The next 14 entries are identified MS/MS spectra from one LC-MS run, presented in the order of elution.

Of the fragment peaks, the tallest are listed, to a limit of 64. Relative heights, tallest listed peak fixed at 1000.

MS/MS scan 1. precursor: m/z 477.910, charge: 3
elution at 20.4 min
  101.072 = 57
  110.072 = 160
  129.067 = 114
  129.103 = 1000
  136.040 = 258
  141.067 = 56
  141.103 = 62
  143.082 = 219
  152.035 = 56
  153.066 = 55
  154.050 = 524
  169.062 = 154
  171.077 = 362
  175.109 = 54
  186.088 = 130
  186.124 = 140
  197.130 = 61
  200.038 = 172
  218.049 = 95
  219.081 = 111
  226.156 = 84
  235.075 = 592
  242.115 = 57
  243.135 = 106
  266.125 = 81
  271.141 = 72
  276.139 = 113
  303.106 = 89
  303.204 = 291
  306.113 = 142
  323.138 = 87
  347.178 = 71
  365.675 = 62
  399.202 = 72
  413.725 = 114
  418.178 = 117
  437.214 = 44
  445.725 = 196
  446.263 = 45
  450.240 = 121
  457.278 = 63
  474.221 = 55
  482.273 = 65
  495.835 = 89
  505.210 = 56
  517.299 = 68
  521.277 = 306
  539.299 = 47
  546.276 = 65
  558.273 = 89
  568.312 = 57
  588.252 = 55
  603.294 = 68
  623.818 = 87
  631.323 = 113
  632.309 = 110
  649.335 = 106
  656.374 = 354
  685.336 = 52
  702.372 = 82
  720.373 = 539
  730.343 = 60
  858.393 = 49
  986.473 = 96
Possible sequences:
- GQGAHHAAGQAGKEL (confidence 90%)
Intensity explained: 13%; Neutral mass: 1430.708 Da; Residues whose order the peaks leave open: G1-Q2, G3-A8, G9-Q10, G12-L15
Ions assigned: Q immonium (101.072), H immonium (110.072), b2-NH3 (169.062), b2 (186.088), y2-H2O (243.135), b8 2+ (365.675), y9-H2O 2+ (413.725), y4 (446.263), y5 (517.299), y13 2+ (623.818), y7 (702.372), b8 (730.343), b11 (986.473)

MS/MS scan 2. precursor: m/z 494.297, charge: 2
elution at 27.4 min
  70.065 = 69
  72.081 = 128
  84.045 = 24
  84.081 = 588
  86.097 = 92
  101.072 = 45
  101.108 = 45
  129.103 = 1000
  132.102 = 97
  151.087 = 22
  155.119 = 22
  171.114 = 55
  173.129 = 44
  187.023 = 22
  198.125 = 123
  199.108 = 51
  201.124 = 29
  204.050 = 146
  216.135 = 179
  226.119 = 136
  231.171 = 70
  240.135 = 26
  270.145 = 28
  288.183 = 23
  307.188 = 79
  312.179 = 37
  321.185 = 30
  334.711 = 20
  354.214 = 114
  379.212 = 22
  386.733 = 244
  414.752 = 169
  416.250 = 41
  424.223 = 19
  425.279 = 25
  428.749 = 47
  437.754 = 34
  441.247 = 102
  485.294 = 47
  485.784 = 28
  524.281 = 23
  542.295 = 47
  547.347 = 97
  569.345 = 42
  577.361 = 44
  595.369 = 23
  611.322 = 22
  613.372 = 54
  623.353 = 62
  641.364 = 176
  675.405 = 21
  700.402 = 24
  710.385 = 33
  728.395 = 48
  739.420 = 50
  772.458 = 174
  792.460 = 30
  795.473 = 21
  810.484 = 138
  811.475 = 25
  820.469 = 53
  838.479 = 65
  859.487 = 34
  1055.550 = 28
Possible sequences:
- KSPQKSTVL (confidence 99%)
Intensity explained: 52%; Neutral mass: 986.579 Da; Residues whose order the peaks leave open: S6-T7
Ions assigned: P immonium (70.065), V immonium (72.081), Q-NH3 immonium (84.045), K-NH3 immonium (84.081), L/I immonium (86.097), Q immonium (101.072), a1 (101.108), y1 (132.102), b2-H2O (198.125), b2-NH3 (199.108), b2 (216.135), y2 (231.171), int PQK (354.214), b7 2+ (379.212), y7 2+ (386.733), int KSTV (416.250), b4-NH3 (424.223), b8 2+ (428.749), b4 (441.247), precursor-H2O 2+ (485.294), precursor-NH3 2+ (485.784), int PQKST (542.295), y5 (547.347), b5 (569.345), int PQKSTV (641.364), y6 (675.405), y7 (772.458), b8-H2O (838.479), y8 (859.487)

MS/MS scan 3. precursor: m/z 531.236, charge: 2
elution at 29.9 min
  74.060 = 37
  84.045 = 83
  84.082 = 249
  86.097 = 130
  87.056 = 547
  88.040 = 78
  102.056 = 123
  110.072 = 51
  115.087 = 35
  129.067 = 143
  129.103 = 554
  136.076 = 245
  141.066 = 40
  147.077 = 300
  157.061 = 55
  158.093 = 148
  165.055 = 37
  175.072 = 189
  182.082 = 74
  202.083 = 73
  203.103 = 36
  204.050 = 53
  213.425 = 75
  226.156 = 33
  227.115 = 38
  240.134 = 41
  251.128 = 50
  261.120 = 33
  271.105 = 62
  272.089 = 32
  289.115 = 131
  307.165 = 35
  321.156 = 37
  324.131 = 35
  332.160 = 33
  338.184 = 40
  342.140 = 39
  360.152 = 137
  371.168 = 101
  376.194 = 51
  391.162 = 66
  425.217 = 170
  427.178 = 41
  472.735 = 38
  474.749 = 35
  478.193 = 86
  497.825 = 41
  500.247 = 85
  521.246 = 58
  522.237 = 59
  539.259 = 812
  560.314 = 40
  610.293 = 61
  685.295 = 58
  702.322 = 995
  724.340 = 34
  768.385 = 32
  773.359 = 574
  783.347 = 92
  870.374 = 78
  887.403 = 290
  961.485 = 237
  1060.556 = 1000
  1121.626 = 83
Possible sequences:
- SSNAYNSRY (confidence 99%)
Intensity explained: 55%; Neutral mass: 1060.457 Da; Residues whose order the peaks leave open: none
Ions assigned: N immonium (87.056), Y immonium (136.076), a2 (147.077), b2-H2O (157.061), b2 (175.072), y1 (182.082), int SN (202.083), a3 (261.120), b3-H2O (271.105), b3-NH3 (272.089), b3 (289.115), y2-NH3 (321.156), a4 (332.160), y2 (338.184), b4-H2O (342.140), b4 (360.152), y3 (425.217), y4-H2O (521.246), precursor-H2O 2+ (522.237), y4 (539.259), y5-NH3 (685.295), y5 (702.322), y6 (773.359), y7-NH3 (870.374), y7 (887.403)

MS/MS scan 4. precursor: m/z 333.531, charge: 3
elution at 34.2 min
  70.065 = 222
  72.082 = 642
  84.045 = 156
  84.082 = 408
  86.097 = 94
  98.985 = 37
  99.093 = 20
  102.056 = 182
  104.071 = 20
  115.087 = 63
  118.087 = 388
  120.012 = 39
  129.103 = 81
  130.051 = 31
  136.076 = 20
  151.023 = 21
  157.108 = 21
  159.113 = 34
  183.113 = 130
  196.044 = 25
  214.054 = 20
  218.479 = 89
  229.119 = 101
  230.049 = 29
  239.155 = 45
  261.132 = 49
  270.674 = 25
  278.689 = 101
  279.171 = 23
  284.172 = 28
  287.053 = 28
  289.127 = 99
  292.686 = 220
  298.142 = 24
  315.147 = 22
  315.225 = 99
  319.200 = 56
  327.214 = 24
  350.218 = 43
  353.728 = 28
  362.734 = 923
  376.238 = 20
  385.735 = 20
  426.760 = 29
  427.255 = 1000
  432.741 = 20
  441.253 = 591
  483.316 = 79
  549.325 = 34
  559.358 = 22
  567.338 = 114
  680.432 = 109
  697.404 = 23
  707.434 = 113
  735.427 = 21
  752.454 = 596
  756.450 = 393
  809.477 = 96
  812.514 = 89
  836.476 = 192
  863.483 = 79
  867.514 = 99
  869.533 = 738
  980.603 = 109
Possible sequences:
- RLGRTPAEV (confidence 99%)
Intensity explained: 39%; Neutral mass: 997.571 Da; Residues whose order the peaks leave open: R1-G3, P6-A7
Ions assigned: P immonium (70.065), V immonium (72.082), E-H2O immonium (84.045), L/I immonium (86.097), E immonium (102.056), y1 (118.087), y2-H2O (229.119), b5-NH3 2+ (284.172), b5 2+ (292.686), int PAE (298.142), b3 (327.214), b8-NH3 2+ (432.741), b8 2+ (441.253), b4 (483.316), b5-NH3 (567.338), b7-NH3 (735.427), b7 (752.454), b8-H2O (863.483)

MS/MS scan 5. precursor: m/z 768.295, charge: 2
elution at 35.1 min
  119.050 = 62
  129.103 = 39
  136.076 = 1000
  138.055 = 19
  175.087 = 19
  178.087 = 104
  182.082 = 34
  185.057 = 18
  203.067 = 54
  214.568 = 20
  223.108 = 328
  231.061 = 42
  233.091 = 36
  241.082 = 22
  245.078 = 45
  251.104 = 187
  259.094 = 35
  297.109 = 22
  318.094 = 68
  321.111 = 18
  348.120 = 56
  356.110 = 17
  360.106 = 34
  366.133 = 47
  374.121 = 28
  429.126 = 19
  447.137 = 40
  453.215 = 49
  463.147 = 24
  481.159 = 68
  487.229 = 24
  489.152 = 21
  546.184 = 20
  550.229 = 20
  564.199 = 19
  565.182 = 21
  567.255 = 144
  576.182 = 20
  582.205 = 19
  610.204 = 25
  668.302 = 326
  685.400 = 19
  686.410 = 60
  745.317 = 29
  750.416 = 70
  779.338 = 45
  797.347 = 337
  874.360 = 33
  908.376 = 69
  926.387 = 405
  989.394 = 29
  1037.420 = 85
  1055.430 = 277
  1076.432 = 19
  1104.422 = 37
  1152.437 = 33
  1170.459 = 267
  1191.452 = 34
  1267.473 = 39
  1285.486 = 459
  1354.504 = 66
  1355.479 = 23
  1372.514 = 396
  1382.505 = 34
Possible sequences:
- YSDDEEETNRDY (confidence 99%)
Intensity explained: 88%; Neutral mass: 1534.575 Da; Residues whose order the peaks leave open: none
Ions assigned: Y immonium (136.076), y1 (182.082), int SD-H2O (185.057), int SD (203.067), a2 (223.108), int DD (231.061), b2-H2O (233.091), int EE-H2O (241.082), int DE (245.078), b2 (251.104), int EE (259.094), y2 (297.109), int SDD (318.094), b3-H2O (348.120), int DEE-H2O (356.110), int DDE (360.106), b3 (366.133), int DEE (374.121), int SDDE (447.137), y3 (453.215), b4-H2O (463.147), b4 (481.159), int TNRD (487.229), int DDEE (489.152), y4-NH3 (550.229), y4 (567.255), a5 (582.205), b5 (610.204), y5 (668.302), y6-H2O (779.338), y6 (797.347), y7-H2O (908.376), y7 (926.387), y8-H2O (1037.420), y8 (1055.430), y9-H2O (1152.437), y9 (1170.459), y10-H2O (1267.473), y10 (1285.486), b11 (1354.504), y11-NH3 (1355.479), y11 (1372.514)

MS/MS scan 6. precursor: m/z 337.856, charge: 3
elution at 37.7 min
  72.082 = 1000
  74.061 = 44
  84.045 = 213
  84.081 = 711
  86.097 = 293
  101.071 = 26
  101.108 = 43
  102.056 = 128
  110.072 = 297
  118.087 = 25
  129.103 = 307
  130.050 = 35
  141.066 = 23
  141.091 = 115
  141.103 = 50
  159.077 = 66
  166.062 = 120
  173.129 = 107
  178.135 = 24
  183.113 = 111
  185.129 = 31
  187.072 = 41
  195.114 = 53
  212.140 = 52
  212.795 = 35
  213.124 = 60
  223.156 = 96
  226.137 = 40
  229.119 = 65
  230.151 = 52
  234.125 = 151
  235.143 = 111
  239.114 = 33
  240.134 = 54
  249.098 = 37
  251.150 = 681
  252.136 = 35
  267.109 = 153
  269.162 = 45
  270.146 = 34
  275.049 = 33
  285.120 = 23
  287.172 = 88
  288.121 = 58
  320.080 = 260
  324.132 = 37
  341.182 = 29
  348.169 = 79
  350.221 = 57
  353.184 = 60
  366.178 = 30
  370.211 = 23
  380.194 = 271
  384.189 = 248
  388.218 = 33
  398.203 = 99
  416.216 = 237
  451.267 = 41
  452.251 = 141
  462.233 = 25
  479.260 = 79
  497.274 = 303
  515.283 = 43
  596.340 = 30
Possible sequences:
- KTGEVLHEV (confidence 99%)
Intensity explained: 73%; Neutral mass: 1010.546 Da; Residues whose order the peaks leave open: K1-T2, H7-E8
Ions assigned: V immonium (72.082), T immonium (74.061), E-H2O immonium (84.045), K-NH3 immonium (84.081), L/I immonium (86.097), a1 (101.108), E immonium (102.056), H immonium (110.072), y1 (118.087), int TG-H2O (141.066), int TG (159.077), int GE (187.072), b2-H2O (212.140), b2-NH3 (213.124), int LH-CO (223.156), y2-H2O (229.119), b2 (230.151), int HE-CO (239.114), y4-H2O 2+ (240.134), int HE-H2O (249.098), int LH (251.150), int HE (267.109), b3-H2O (269.162), b3-NH3 (270.146), b3 (287.172), int TGE (288.121), int VLH (350.221), y3-H2O (366.178), int LHE (380.194), y3 (384.189), a4 (388.218), b4-H2O (398.203), b4 (416.216), y4-H2O (479.260), y4 (497.274), b5 (515.283), y5 (596.340)

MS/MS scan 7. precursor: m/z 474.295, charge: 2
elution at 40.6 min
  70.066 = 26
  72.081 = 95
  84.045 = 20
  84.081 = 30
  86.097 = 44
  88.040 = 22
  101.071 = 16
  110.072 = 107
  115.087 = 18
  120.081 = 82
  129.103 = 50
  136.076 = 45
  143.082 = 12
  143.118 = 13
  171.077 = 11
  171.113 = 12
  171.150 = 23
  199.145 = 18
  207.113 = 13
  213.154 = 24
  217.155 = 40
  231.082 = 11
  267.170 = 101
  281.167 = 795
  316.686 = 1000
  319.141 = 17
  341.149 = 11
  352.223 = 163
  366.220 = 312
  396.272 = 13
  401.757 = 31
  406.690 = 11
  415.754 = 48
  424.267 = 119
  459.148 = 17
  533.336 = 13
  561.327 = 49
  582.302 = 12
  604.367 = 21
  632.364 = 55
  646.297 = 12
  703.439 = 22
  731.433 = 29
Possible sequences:
- RVPAHAVVV (confidence 99%)
Intensity explained: 78%; Neutral mass: 946.575 Da; Residues whose order the peaks leave open: R1-A4
Ions assigned: P immonium (70.066), V immonium (72.081), H immonium (110.072), int AV-CO (143.118), int AV (171.113), y2-H2O (199.145), y2 (217.155), b5 2+ (281.167), b6 2+ (316.686), b7 2+ (366.220), a4 (396.272), b8 2+ (415.754), b4 (424.267), a5 (533.336), b5 (561.327), a6 (604.367), b6 (632.364), a7 (703.439), b7 (731.433)

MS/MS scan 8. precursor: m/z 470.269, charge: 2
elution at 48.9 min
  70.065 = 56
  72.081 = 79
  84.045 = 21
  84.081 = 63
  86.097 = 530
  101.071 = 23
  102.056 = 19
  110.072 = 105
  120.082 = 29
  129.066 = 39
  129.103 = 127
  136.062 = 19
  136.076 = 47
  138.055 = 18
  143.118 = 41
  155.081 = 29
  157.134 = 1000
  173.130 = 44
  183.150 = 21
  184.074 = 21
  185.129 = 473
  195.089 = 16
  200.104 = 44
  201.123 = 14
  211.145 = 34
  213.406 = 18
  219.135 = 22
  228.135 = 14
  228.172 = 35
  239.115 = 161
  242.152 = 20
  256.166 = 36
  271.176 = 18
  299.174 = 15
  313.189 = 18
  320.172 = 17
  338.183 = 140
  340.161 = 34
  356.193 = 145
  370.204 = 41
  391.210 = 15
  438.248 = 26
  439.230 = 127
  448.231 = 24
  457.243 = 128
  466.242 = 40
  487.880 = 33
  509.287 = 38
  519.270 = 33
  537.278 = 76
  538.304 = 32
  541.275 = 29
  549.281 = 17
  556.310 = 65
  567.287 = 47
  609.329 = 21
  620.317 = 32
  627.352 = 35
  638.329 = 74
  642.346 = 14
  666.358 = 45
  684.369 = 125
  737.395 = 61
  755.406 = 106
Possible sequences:
- ALAGAVTHTV (confidence 99%)
Intensity explained: 75%; Neutral mass: 938.523 Da; Residues whose order the peaks leave open: A1-L2, T9-V10
Ions assigned: V immonium (72.081), L/I immonium (86.097), int AG-CO (101.071), H immonium (110.072), int AG (129.066), a2 (157.134), b2 (185.129), int AGA (200.104), y2-H2O (201.123), y2 (219.135), int GAV (228.135), a3 (228.172), int TH (239.115), int LAG (242.152), b3 (256.166), int AGAV (299.174), b4 (313.189), y3-H2O (338.183), int THT (340.161), y3 (356.193), y4-H2O (439.230), y4 (457.243), y5-H2O (538.304), y5 (556.310), y6 (627.352), y7-H2O (666.358), y7 (684.369), y8-H2O (737.395), y8 (755.406)

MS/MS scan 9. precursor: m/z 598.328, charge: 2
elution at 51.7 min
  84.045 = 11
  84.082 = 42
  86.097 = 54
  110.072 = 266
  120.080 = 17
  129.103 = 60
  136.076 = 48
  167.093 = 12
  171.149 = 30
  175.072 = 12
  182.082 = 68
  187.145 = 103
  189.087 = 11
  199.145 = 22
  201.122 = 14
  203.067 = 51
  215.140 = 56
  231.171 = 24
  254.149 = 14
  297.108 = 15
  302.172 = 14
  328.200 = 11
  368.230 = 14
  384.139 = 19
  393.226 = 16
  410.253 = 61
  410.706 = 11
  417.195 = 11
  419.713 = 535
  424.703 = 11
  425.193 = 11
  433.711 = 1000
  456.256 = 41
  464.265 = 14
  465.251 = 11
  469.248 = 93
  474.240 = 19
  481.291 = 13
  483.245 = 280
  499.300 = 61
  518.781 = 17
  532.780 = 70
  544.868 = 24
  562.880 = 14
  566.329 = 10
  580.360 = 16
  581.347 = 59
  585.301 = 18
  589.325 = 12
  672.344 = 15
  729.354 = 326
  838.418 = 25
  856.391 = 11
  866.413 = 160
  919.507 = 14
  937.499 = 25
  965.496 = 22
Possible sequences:
- RLADESGHVVL (confidence 99%)
Intensity explained: 60%; Neutral mass: 1194.641 Da; Residues whose order the peaks leave open: R1-D4, S6-G7
Ions assigned: E-H2O immonium (84.045), L/I immonium (86.097), H immonium (110.072), int VV-CO (171.149), int VV (199.145), y2 (231.171), int GHVV (393.226), b8-H2O 2+ (424.703), b8-NH3 2+ (425.193), b8 2+ (433.711), b4 (456.256), b9-H2O 2+ (474.240), b9 2+ (483.245), b10 2+ (532.780), b5 (585.301), precursor-H2O 2+ (589.325), b7 (729.354), a8 (838.418), b8 (866.413)

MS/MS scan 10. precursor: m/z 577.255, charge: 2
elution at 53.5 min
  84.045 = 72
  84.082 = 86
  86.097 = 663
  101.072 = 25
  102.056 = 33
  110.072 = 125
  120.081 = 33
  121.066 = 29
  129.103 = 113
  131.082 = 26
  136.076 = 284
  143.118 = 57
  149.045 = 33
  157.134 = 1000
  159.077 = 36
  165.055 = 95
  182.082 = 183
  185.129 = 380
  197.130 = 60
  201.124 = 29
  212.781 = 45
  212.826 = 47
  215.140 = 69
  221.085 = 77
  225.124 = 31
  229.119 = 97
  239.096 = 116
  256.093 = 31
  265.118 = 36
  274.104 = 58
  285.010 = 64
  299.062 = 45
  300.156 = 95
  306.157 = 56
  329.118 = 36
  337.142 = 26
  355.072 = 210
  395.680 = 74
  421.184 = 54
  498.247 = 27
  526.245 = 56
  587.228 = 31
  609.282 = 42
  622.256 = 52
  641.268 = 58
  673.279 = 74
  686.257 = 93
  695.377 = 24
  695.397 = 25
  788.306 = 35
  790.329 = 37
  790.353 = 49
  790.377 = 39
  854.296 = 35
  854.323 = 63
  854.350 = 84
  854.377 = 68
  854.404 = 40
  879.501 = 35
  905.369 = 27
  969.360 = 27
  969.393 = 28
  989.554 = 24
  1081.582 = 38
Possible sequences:
- ALDPAHGYM(ox)Y (confidence 99%)
Intensity explained: 59%; Neutral mass: 1152.495 Da; Residues whose order the peaks leave open: A1-L2, P4-A5, H6-Y8
Ions assigned: L/I immonium (86.097), H immonium (110.072), Y immonium (136.076), a2 (157.134), y1 (182.082), b2 (185.129), int LD-CO (201.124), int LD (229.119), y2-CH4SO (265.118), b3 (300.156), int PAH (306.157), y2 (329.118), int DPAH (421.184), int PAHGY (526.245), int PAHGYM(ox) (673.279), y5 (686.257), y7-CH4SO (790.353), y7 (854.350)

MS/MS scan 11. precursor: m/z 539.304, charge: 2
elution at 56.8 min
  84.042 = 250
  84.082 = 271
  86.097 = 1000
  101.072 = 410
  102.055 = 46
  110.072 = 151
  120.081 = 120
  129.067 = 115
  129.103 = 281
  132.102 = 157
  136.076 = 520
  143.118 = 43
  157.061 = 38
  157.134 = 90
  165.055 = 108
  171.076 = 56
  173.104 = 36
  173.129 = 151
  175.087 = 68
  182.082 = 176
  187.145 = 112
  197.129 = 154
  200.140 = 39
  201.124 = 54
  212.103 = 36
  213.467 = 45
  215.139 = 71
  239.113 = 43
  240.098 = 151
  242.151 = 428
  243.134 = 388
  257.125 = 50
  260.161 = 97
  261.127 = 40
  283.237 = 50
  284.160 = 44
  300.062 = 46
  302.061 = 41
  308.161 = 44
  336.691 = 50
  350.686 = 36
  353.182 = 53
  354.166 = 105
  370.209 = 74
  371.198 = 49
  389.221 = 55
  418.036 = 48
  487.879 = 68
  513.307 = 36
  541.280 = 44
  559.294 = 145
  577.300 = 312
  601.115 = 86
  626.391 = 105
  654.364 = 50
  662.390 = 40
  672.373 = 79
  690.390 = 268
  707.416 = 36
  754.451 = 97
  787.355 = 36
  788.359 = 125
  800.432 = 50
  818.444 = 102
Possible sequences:
- KM(ox)ISTLQQL (confidence 99%)
Intensity explained: 51%; Neutral mass: 1076.593 Da; Residues whose order the peaks leave open: K1-I3, S4-T5
Ions assigned: K-NH3 immonium (84.082), L/I immonium (86.097), Q immonium (101.072), y1 (132.102), y2-H2O (242.151), y2-NH3 (243.134), y2 (260.161), b6-H2O 2+ (336.691), y3-H2O (370.209), b3 (389.221), b5-H2O (559.294), b5 (577.300), b6-CH4SO (626.391), a6 (662.390), b6-H2O (672.373), b6 (690.390), b7-CH4SO (754.451), b7-H2O (800.432), b7 (818.444)

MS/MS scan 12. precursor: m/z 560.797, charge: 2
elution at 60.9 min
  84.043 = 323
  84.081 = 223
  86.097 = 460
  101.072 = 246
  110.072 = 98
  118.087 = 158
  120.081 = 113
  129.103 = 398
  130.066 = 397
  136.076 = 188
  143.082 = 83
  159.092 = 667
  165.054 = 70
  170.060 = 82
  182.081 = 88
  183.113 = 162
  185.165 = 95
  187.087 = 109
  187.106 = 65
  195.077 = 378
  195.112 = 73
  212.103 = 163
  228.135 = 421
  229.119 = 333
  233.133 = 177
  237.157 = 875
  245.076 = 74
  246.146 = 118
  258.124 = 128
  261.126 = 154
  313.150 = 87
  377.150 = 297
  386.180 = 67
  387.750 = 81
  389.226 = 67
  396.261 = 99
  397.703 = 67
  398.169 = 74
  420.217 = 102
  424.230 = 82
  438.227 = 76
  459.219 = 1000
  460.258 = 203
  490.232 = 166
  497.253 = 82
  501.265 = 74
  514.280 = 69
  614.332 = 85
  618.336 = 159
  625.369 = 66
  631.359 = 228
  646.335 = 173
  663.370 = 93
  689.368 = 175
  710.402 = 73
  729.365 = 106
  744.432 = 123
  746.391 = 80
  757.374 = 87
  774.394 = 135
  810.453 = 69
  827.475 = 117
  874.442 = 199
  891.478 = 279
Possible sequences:
- TQM(ox)IKAWQV (confidence 99%)
Intensity explained: 44%; Neutral mass: 1119.579 Da; Residues whose order the peaks leave open: T1-Q2
Ions assigned: Q-NH3 immonium (84.043), K-NH3 immonium (84.081), L/I immonium (86.097), Q immonium (101.072), y1 (118.087), W immonium (159.092), b2-H2O (212.103), y2-H2O (228.135), y2-NH3 (229.119), y2 (246.146), b3-CH4SO (313.150), b3 (377.150), int M(ox)IK (389.226), b7 2+ (438.227), int M(ox)IKA (460.258), b4 (490.232), int KAWQ (514.280), y5-NH3 (614.332), b5 (618.336), b6-CH4SO (625.369), y5 (631.359), b6 (689.368), y7-CH4SO (827.475), y7 (891.478)

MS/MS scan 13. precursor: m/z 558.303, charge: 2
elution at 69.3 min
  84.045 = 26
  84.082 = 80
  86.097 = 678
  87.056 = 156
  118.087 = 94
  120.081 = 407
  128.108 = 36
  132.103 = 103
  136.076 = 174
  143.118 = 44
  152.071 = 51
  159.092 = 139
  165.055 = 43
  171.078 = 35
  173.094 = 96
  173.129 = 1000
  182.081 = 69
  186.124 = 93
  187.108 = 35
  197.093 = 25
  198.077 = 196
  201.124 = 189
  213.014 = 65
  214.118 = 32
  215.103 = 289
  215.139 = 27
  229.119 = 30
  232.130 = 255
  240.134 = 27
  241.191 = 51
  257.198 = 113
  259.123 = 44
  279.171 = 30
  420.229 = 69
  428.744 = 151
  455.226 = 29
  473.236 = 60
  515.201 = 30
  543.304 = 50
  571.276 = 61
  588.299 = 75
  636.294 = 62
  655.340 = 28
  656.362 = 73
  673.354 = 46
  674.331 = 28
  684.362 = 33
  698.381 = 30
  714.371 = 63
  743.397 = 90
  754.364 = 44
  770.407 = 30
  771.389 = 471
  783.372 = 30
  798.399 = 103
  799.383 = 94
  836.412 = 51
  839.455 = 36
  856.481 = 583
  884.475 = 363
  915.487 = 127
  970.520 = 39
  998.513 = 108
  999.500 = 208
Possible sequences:
- SLWRGNGINV (confidence 99%)
Intensity explained: 60%; Neutral mass: 1114.591 Da; Residues whose order the peaks leave open: S1-L2, W3-R4, G5-N6
Ions assigned: L/I immonium (86.097), N immonium (87.056), y1 (118.087), W immonium (159.092), a2 (173.129), b2 (201.124), y2-H2O (214.118), y2-NH3 (215.103), y2 (232.130), b4 (543.304), b6 (714.371), a7 (743.397), b7-NH3 (754.364), b7 (771.389), a8 (856.481), b8 (884.475), y8 (915.487), a9 (970.520), b9 (998.513)

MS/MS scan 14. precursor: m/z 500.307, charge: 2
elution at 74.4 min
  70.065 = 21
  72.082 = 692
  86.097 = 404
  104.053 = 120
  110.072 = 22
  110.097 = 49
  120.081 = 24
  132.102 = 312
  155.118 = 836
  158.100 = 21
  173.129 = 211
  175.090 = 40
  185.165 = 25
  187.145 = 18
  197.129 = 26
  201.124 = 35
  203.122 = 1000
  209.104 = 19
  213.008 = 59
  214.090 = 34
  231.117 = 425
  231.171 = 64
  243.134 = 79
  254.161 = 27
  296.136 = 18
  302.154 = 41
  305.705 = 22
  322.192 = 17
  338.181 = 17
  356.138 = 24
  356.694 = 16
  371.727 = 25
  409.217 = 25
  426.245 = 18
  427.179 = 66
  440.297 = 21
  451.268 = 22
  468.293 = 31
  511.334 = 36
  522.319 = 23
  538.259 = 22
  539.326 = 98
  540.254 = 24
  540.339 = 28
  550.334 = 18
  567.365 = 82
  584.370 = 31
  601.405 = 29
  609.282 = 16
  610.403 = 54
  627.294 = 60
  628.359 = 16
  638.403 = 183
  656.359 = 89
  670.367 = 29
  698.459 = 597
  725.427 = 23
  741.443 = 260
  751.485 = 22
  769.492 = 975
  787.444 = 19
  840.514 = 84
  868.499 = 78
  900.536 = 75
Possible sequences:
- VMAPRTVLL (confidence 98%)
Intensity explained: 66%; Neutral mass: 998.599 Da; Residues whose order the peaks leave open: R5-T6, V7-L8
Ions assigned: P immonium (70.065), V immonium (72.082), L/I immonium (86.097), M immonium (104.053), y1 (132.102), int TV-CO (173.129), int TV (201.124), a2 (203.122), b2 (231.117), int PR (254.161), b3 (302.154), b8-NH3 2+ (426.245), int PRTVL (567.365), y5 (601.405), a6 (628.359), b6 (656.359), y6 (698.459), y7-H2O (751.485), y7 (769.492), y8 (900.536)

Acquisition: The analysed material came from Homo sapiens. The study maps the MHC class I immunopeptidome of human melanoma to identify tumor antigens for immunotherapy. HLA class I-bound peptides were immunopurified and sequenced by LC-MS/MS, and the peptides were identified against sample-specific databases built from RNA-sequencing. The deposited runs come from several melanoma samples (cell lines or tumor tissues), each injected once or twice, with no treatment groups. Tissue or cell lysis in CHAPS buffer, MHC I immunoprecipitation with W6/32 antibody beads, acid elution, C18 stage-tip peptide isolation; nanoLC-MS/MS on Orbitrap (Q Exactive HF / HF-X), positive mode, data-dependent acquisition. Experimental condition: extract: MHC class I immunoprecipitated peptides. The peptides were measured without protease digestion.